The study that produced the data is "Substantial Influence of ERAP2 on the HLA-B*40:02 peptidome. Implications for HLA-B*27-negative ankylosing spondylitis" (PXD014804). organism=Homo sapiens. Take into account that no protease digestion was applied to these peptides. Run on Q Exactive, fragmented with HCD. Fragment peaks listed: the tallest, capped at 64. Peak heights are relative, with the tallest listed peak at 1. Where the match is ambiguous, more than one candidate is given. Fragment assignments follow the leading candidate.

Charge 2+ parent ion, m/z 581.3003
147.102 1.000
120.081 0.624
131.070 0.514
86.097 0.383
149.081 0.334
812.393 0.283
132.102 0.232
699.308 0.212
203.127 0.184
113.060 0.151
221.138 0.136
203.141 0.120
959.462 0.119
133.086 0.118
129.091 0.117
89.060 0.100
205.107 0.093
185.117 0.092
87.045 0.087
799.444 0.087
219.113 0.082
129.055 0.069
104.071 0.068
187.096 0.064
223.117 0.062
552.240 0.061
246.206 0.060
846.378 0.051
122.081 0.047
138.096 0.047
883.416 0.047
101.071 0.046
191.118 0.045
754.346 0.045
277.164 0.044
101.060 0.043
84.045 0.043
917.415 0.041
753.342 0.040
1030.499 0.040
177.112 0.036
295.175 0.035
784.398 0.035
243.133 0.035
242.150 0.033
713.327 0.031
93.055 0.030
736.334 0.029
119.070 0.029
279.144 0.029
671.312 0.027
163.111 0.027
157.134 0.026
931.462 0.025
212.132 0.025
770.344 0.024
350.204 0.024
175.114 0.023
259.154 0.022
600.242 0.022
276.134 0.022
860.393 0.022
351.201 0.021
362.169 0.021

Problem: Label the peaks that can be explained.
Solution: [(132.102, "y1+ +L"), (203.141, "y2+ +A"), (350.204, "y3+ +F"), (552.240, "b5+"), (699.308, "b6+ +F"), (812.393, "b7+ +I"), (959.462, "b8+ +F"), (1030.499, "b9+ +A"), (671.312, "a6+"), (784.398, "a7+"), (931.462, "a8+"), (84.045, "E-H2O immonium"), (86.097, "L/I immonium"), (120.081, "F immonium")]

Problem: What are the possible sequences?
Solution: VEHDAFIFAL
Reliability: high